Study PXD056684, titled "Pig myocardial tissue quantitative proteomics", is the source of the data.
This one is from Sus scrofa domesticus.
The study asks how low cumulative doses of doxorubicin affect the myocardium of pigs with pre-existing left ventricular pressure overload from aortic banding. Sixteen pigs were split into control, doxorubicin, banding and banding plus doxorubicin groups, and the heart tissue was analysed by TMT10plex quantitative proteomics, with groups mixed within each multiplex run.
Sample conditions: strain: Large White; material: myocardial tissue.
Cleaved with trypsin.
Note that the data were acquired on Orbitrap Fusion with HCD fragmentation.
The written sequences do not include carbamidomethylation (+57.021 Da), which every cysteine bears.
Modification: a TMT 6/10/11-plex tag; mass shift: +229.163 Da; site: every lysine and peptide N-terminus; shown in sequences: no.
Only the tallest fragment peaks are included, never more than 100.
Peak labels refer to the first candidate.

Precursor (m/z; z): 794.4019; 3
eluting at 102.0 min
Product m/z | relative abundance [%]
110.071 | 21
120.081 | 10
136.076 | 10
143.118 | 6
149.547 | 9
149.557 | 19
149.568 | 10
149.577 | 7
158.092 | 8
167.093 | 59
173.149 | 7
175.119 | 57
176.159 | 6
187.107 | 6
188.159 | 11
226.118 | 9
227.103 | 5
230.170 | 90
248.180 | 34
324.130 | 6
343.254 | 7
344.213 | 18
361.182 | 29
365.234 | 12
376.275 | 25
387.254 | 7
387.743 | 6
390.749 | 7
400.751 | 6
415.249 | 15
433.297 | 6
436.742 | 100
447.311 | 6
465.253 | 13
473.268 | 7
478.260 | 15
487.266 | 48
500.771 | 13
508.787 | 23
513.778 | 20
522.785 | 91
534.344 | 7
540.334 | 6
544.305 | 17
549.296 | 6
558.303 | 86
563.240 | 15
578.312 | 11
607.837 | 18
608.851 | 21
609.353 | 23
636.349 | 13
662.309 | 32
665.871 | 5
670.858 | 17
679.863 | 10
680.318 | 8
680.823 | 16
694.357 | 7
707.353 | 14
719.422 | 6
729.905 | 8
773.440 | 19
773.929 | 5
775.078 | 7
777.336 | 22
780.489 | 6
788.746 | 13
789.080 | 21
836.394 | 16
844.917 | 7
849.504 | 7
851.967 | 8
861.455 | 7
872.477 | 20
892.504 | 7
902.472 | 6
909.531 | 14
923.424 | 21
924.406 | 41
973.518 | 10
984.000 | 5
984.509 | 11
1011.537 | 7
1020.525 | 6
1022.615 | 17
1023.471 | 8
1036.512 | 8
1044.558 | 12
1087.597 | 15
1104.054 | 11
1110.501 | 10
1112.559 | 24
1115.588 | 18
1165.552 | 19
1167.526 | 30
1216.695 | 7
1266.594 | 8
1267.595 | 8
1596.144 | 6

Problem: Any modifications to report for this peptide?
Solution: Yes, this peptide carries deamidation on N19.

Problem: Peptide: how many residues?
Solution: Its length is 22 residues.

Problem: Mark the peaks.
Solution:
  436.742 b7 2+
  522.785 b9 2+
  230.170 tag ion
  558.303 b10 2+
  175.119 y1
  487.266 b8 2+
  924.406 y8
  662.309 y6
  1167.526 y11
  361.182 y3
  777.336 y7
  513.778 b9-H2O 2+
  872.477 b7
  1115.588 b10
  607.837 b11 2+
  670.858 b13-H2O 2+
  563.240 y5
  478.260 b8-H2O 2+
  1087.597 a10
  636.349 b12 2+
  1044.558 b9
  1110.501 y10
  120.081 imm F
  679.863 b13 2+
  973.518 b8
  1023.471 y9
  158.092 y1-NH3
  1267.595 y12 M+1
  1266.594 y12
  187.107 SV internal
  549.296 b10-H2O 2+

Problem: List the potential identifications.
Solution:
* RGTGGVDTAAVGSVFDVSN[Deamidated]ADR (prob. 98%)

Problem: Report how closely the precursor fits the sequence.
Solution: Calculated m/z: 794.4013; error: +0.7 ppm.

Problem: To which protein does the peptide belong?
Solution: Creatine kinase M-type (CKM, Q5XLD3), residues 320 to 341 (not unique: other genes encoding it, 1).

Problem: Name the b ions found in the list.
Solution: b7, b8, b9, b10, b11, b12 and b13.

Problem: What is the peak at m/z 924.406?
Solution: m/z 924.406 = y8; the last 8 residues (FDVSNADR), charge 1+.